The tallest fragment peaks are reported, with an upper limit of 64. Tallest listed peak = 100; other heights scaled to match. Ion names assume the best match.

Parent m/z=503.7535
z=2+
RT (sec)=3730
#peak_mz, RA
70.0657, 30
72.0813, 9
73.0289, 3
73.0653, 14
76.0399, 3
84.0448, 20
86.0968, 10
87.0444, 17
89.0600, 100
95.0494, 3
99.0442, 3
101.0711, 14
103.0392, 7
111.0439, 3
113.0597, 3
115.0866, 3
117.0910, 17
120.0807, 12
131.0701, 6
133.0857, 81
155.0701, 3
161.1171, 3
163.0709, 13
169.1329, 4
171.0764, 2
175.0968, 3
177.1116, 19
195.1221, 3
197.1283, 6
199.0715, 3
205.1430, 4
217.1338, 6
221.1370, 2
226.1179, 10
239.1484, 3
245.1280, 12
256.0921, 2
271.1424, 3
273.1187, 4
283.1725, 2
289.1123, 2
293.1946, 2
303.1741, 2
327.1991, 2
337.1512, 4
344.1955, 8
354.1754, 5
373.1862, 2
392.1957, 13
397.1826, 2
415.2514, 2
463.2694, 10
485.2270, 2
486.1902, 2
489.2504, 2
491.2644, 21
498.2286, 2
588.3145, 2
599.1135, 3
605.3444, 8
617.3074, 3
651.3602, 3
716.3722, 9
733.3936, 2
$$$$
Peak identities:
70.0657	immonium P
72.0813	immonium V
76.0399	y1
84.0448	immonium Q-NH3
101.0711	immonium Q
120.0807	immonium F
163.0709	y2
169.1329	a2
197.1283	b2
273.1187	y3-H2O
344.1955	b3
354.1754	internal PQQ
373.1862	internal FPQ
392.1957	internal PFF
463.2694	a4
489.2504	internal PFFP
491.2644	b4
498.2286	y5-H2O
588.3145	b5
617.3074	internal PFFPQ
716.3722	b6
ID: VPFFPQQSG
Match confidence: almost certain, 99%
Elemental formula: C48H67N11O13
Calculated mass: 1005.4920 Da
Mass error: +0.5 ppm
Matched intensity: 33%
Bonds covered: 7 of 8
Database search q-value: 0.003
Protein match: Ameloblastin (AMBN, Q9NP70)
Protein's organism: Homo sapiens
Stretches of unproven order: V1-P2

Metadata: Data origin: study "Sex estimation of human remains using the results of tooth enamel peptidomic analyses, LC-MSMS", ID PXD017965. organism=Homo sapiens. Recorded for this sample: material: tooth enamel (archaeological remains). The peptides were measured without protease digestion. Spectra from Q Exactive.